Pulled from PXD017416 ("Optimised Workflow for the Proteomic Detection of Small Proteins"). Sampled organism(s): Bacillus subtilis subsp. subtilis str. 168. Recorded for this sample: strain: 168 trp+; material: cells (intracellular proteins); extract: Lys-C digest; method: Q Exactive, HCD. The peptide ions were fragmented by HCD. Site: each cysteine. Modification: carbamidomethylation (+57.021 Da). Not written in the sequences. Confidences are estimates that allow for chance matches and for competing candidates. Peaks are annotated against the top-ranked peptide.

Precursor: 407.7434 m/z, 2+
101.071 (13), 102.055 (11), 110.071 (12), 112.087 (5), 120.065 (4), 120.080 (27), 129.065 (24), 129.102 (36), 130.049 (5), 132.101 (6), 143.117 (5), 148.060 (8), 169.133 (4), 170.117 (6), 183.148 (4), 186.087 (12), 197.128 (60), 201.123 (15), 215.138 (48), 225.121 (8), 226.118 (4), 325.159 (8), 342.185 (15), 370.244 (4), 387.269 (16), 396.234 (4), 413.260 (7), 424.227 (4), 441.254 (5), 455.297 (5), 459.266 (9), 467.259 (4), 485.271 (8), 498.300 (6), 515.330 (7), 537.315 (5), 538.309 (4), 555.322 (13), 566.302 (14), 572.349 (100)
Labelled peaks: [(132.101, "y(1) +L"), (387.269, "y(3) +RV"), (515.330, "y(4) +Q"), (572.349, "y(5) +G"), (370.244, "y(3)-NH3"), (498.300, "y(4)-NH3"), (555.322, "y(5)-NH3"), (225.121, "b(2)-H2O"), (566.302, "b(5)-H2O"), (102.055, "a(1)"), (215.138, "a(2)"), (186.087, "internal GQ"), (441.254, "internal GQRV"), (101.071, "immonium Q"), (112.087, "immonium R-NH3")]
Candidate: EIGQRVL
Estimated probability: 98%
Modifications: none; Monoisotopic mass: 813.4709 Da; Matched intensity: 48%; Organism: Bacillus subtilis